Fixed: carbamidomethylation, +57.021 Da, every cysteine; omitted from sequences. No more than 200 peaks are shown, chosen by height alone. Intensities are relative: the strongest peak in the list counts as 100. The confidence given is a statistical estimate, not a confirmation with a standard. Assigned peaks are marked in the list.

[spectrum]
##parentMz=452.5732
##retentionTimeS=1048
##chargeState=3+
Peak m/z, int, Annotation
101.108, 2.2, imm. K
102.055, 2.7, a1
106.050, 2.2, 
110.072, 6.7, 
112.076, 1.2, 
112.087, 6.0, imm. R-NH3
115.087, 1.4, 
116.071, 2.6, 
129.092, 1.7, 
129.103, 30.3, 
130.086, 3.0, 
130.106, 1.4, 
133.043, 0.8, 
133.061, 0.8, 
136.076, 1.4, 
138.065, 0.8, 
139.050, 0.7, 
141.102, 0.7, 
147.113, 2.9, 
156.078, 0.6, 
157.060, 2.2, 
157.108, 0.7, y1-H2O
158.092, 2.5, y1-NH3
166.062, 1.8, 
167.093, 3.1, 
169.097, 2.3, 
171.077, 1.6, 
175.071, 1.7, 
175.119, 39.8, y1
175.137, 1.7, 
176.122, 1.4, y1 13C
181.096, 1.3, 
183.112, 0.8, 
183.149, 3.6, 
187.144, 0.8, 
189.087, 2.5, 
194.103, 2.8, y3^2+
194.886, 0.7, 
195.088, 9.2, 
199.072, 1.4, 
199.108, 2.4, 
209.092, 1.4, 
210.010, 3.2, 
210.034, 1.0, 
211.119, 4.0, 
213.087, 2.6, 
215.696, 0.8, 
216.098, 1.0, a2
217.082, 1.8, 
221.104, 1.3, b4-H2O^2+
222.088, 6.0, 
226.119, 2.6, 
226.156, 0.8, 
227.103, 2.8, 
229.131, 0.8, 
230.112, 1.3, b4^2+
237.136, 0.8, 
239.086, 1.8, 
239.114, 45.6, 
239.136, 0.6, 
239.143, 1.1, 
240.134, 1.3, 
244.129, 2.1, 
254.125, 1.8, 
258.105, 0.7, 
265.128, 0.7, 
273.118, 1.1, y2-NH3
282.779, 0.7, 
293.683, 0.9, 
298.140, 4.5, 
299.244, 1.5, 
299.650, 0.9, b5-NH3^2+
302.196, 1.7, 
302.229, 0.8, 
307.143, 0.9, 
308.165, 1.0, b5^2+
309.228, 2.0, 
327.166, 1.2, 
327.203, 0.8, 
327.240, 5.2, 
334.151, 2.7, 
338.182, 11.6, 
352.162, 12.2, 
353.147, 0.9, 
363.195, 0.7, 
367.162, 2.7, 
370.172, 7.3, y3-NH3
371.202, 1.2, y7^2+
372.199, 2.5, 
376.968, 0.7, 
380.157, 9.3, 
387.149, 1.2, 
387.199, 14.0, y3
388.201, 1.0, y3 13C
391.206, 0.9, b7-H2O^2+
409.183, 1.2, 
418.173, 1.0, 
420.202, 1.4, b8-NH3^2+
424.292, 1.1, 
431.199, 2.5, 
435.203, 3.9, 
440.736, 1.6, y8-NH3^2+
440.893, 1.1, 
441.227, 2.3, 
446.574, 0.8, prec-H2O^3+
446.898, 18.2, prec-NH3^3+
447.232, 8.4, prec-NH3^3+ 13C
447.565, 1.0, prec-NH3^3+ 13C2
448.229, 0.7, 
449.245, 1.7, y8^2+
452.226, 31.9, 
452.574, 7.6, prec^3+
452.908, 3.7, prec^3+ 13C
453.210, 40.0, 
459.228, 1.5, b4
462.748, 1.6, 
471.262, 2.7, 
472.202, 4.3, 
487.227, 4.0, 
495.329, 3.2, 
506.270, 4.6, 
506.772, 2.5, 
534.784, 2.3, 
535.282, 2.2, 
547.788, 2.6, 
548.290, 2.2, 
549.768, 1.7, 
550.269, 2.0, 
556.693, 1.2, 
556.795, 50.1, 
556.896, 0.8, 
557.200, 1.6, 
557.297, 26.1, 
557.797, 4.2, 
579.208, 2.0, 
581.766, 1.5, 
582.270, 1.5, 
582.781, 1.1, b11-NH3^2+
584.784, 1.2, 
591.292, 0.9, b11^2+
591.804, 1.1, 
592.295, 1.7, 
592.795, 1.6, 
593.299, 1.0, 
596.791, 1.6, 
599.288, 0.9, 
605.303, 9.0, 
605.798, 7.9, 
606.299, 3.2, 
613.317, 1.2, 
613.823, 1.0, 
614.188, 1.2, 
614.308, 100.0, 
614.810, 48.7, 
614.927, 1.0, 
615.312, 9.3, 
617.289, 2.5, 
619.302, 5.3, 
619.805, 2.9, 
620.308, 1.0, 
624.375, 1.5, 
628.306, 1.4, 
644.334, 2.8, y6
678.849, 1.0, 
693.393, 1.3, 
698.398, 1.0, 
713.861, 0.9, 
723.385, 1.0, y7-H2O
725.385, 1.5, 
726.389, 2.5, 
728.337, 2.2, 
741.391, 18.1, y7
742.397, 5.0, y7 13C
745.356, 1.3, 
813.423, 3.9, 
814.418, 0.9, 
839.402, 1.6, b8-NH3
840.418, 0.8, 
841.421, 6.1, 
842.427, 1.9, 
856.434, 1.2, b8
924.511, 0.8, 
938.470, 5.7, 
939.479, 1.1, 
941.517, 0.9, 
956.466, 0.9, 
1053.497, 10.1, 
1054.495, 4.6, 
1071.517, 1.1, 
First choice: ENSKRPSGIPDR
ID confidence: 0.45
Other candidates: something unlisted (0.55)
Precursor neutral mass: 1354.698 Da

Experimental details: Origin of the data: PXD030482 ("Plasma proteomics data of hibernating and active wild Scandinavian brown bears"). Material from Ursus arctos arctos was analysed. Sample conditions: material: blood plasma (EDTA); extract: 50K MWCO filter permeate. Proteins were proteolysed with trypsin. MS/MS on Q Exactive HF, fragmentation by HCD.